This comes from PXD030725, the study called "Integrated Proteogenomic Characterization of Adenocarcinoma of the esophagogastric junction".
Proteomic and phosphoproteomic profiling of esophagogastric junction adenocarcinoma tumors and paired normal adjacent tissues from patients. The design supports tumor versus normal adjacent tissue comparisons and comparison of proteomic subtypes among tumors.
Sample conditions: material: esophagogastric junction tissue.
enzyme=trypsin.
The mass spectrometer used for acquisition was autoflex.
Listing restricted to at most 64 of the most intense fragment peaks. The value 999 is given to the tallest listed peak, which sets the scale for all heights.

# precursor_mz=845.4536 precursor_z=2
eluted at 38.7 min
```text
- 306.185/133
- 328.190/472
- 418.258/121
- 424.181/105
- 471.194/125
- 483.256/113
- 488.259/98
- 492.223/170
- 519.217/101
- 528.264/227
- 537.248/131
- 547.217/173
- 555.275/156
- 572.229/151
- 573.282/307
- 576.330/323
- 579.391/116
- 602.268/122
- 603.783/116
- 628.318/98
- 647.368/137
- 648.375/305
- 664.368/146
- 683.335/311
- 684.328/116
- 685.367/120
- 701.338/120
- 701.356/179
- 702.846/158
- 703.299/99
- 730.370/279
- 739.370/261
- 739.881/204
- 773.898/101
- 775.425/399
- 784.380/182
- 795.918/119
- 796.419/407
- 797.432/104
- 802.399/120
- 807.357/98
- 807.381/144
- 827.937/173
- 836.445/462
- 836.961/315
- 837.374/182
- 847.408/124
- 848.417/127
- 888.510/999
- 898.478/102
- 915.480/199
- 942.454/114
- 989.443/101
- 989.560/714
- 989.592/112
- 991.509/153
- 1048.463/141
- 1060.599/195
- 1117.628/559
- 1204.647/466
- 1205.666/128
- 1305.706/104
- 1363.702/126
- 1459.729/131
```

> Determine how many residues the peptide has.
18 amino acid residues.

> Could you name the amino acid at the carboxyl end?
Lysine [K].

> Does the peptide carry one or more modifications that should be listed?
Negative.

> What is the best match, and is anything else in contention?
VIDGTSGATLQASALSAK
Chance of being right: 99%
Next best: -

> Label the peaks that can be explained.
328.190 -> b3; 418.258 -> y4; 555.275 -> b6-H2O; 573.282 -> b6; 576.330 -> y6; 647.368 -> y7; 683.335 -> b8-H2O; 701.338 -> b8; 730.370 -> y16-H2O 2+; 739.370 -> y16 2+; 775.425 -> y8; 784.380 -> b9-H2O; 795.918 -> y17 2+; 802.399 -> b9; 836.445 -> parent-H2O 2+; 888.510 -> y9; 915.480 -> b10; 989.560 -> y10; 1060.599 -> y11; 1117.628 -> y12; 1204.647 -> y13; 1305.706 -> y14; 1459.729 -> y16-H2O

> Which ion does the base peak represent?
m/z 888.510: y9, the last 9 residues (LQASALSAK), charge 1+.

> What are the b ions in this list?
b3, b6, b8, b9 and b10.

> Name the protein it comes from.
Dual E2 ubiquitin-conjugating enzyme/E3 ubiquitin-protein ligase BIRC6 (BIRC6, Q9NR09), residues 93 to 110.

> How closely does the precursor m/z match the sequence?
Against the calculated m/z of 845.4545, the error is -1.1 ppm.